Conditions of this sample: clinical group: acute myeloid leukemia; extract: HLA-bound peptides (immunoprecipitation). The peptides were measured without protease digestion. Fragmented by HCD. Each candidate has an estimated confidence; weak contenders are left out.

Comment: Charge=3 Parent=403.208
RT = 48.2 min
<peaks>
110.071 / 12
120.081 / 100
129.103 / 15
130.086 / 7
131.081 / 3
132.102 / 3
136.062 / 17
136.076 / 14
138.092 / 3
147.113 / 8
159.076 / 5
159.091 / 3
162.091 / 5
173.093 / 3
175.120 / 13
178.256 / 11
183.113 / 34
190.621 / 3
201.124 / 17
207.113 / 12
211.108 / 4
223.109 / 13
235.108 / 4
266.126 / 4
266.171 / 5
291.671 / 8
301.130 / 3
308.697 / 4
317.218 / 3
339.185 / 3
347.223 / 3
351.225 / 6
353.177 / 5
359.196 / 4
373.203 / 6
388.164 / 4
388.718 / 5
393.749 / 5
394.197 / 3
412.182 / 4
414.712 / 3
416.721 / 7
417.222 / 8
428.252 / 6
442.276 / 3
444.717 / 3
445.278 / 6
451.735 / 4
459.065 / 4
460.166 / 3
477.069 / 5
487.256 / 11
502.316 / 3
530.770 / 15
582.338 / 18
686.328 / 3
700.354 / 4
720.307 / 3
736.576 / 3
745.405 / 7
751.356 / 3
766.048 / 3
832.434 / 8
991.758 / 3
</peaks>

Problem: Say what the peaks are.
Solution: 147.11 -> y1, 317.22 -> y3, 445.28 -> y4, 582.34 -> y5, 291.67 -> y5++, 745.41 -> y6, 373.20 -> y6++, 832.43 -> y7, 416.72 -> y7++, 129.10 -> y1-H2O, 130.09 -> y1-NH3, 428.25 -> y4-NH3, 211.11 -> b2-H2O, 201.12 -> a2, 207.11 -> internal-FS-CO, 235.11 -> internal-FS, 266.13 -> internal-HQ, 301.13 -> internal-YH, 388.16 -> internal-SYH, 110.07 -> immonium H, 120.08 -> immonium F, 136.08 -> immonium Y

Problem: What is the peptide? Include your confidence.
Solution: EVFSYHQGLK
Posterior probability: 0.99

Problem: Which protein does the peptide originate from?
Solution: Phenylalanine--tRNA ligase alpha subunit (FARSA, Q9Y285), residues 418 to 427.